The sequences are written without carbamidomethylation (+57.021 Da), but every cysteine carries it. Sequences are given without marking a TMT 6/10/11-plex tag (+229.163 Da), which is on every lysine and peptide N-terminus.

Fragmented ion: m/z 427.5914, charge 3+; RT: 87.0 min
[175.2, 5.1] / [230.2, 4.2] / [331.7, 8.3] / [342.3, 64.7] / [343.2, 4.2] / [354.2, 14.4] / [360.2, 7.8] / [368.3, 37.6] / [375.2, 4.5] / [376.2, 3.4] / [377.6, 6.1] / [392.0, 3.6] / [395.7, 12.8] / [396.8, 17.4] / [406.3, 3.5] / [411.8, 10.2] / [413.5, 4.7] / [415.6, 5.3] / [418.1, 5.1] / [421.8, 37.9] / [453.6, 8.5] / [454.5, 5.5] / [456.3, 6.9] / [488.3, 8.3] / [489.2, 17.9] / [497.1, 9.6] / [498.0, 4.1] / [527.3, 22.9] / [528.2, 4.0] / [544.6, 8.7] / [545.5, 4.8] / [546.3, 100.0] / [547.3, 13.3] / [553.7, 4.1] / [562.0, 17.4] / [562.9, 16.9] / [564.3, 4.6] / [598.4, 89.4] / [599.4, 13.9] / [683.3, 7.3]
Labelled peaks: [(175.2, "y1 +R"), (375.2, "y3 +SL"), (489.2, "y4 +N"), (546.3, "y5 +G"), (683.3, "y6 +H"), (342.3, "y6++"), (377.6, "y7++ +A"), (456.3, "b2 +LI"), (527.3, "b3 +A"), (598.4, "b4 +A"), (368.3, "b5++ +H"), (396.8, "b6++ +G"), (453.6, "b7++ +N"), (497.1, "b8++ +S"), (488.3, "b8-H2O++"), (421.8, "prec-H2O+++"), (547.3, "y5 isotope"), (599.4, "b4 isotope")]
Putative peptide: LIAAHGNSLR
Confidence: 0.99
Lower-ranked matches: none
Modified residues: only the fixed ones
Chemical formula: C53[13C]4H98N17[15N]O15
Theoretical neutral mass: 1279.7564 Da
Bonds covered: 8 of 9
Neutral mass: 1279.752 Da

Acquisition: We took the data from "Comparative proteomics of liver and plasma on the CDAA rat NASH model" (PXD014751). The sample was obtained from Rattus norvegicus. The protease here was trypsin. MS2 spectra: CID, acquired on Orbitrap Fusion Lumos. Fragments were measured at unit resolution, so match them within 0.5 m/z.